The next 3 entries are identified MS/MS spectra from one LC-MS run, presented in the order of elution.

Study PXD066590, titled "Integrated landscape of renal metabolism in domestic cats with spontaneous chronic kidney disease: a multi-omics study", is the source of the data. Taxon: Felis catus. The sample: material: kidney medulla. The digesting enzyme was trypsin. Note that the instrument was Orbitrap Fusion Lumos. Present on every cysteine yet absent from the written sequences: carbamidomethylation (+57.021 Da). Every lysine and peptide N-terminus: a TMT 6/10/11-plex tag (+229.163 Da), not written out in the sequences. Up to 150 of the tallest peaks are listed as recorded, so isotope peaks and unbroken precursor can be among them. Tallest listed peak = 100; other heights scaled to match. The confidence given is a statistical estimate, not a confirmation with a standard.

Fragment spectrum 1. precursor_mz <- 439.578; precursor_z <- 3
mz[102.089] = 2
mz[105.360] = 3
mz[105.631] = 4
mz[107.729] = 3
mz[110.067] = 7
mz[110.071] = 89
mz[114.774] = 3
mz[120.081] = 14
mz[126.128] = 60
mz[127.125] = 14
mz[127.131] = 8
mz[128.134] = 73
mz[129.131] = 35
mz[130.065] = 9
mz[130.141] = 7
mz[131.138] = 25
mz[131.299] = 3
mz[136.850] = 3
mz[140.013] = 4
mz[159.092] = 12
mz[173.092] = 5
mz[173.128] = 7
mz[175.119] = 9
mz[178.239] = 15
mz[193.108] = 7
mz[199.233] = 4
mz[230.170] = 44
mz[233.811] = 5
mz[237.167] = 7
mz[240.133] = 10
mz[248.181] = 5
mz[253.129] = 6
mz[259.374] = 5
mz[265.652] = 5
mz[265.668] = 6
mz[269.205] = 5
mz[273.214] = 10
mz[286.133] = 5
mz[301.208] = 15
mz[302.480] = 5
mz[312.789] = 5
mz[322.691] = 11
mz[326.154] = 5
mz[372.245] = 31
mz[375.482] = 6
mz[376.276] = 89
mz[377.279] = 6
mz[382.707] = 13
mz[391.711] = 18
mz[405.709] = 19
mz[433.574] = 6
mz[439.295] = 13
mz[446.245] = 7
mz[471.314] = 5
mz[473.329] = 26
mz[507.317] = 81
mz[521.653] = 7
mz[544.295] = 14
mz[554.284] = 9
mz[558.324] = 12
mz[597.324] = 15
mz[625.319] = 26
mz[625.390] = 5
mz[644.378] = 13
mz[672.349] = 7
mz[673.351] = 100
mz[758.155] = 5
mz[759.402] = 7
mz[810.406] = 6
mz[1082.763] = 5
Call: AAWDHMK (very high, 99%)
Mods: only the fixed ones | Calculated monoisotopic mass: 1315.7113 Da | Residues whose order the peaks leave open: none
Fragment matches: 110.071 [immonium H], 126.128 [reporter ion], 127.125 [reporter ion], 127.131 [reporter ion], 128.134 [reporter ion], 129.131 [reporter ion], 130.141 [reporter ion], 131.138 [reporter ion], 159.092 [immonium W], 230.170 [intact tag], 273.214 [a1], 301.208 [b1], 322.691 [y3^2+], 372.245 [b2], 376.276 [y1], 377.279 [y1 iso1], 405.709 [b5^2+], 433.574 [precursor-H2O^3+], 507.317 [y2], 558.324 [b3], 644.378 [y3], 673.351 [b4], 759.402 [y4], 810.406 [b5]

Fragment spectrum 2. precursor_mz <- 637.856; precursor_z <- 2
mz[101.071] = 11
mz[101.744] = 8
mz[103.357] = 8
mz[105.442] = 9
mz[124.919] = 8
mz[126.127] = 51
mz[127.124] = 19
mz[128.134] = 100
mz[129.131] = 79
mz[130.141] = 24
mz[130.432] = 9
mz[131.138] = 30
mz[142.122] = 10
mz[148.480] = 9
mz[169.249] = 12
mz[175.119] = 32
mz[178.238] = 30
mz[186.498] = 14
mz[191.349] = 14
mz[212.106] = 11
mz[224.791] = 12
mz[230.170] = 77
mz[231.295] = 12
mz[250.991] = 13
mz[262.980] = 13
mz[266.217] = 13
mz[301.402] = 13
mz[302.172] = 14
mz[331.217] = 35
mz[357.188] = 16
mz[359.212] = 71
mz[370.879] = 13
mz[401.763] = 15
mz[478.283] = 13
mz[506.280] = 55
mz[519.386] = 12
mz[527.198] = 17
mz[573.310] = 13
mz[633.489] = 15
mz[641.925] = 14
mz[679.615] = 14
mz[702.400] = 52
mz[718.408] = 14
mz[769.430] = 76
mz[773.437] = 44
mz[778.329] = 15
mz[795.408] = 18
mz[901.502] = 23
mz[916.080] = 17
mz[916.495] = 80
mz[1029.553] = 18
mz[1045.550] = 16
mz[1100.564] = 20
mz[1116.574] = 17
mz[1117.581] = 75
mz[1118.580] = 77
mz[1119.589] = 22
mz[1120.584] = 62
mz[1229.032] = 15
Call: EFPVAQQAR (very high, 99%)
Mods: only the fixed ones | Calculated monoisotopic mass: 1273.6982 Da | Residues whose order the peaks leave open: P3-V4
Fragment matches: 101.071 [immonium Q], 126.127 [reporter ion], 127.124 [reporter ion], 128.134 [reporter ion], 129.131 [reporter ion], 130.141 [reporter ion], 131.138 [reporter ion], 175.119 [y1], 230.170 [intact tag], 331.217 [a1], 357.188 [y3-NH3], 359.212 [b1], 478.283 [a2], 506.280 [b2], 573.310 [y5], 702.400 [b4], 769.430 [y7], 773.437 [b5], 901.502 [b6], 916.495 [y8], 1029.553 [b7]

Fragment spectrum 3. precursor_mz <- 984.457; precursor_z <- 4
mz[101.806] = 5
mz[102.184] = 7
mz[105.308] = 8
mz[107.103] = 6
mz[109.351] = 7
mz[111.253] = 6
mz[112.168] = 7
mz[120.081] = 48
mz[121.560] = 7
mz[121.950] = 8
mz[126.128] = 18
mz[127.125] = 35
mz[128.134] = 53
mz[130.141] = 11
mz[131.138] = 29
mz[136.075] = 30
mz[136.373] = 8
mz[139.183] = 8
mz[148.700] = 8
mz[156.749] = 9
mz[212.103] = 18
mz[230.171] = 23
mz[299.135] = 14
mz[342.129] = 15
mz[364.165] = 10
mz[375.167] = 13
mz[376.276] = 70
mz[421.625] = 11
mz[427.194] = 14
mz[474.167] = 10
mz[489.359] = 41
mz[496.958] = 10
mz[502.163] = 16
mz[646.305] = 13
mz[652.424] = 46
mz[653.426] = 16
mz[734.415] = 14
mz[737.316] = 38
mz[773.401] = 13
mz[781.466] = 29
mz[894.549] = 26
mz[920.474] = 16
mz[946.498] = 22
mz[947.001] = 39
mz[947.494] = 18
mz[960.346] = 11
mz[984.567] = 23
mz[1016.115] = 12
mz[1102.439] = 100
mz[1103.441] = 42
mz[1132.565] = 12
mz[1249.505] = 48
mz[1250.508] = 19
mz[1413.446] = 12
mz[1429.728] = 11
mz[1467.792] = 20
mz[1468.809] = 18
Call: EMSCYSDFPFPEDCPNYVPNSQFLEYLK (high, 90%)
Mods: only the fixed ones | Calculated monoisotopic mass: 3933.7982 Da | Residues whose order the peaks leave open: E1-C4, Y5-D7, P9-V18, P19-F23
Fragment matches: 120.081 [immonium F], 126.128 [reporter ion], 127.125 [reporter ion], 128.134 [reporter ion], 130.141 [reporter ion], 131.138 [reporter ion], 136.075 [immonium Y], 212.103 [PN internal], 230.171 [intact tag], 299.135 [PNS internal], 342.129 [PED internal], 375.167 [PNY internal], 376.276 [y1], 427.194 [PNSQ internal], 489.359 [y2], 502.163 [PEDC internal], 652.424 [y3], 653.426 [y3 iso1], 737.316 [b4], 781.466 [y4], 894.549 [y5], 1102.439 [b7], 1103.441 [b7 iso1], 1249.505 [b8], 1250.508 [b8 iso1], 1467.792 [y10]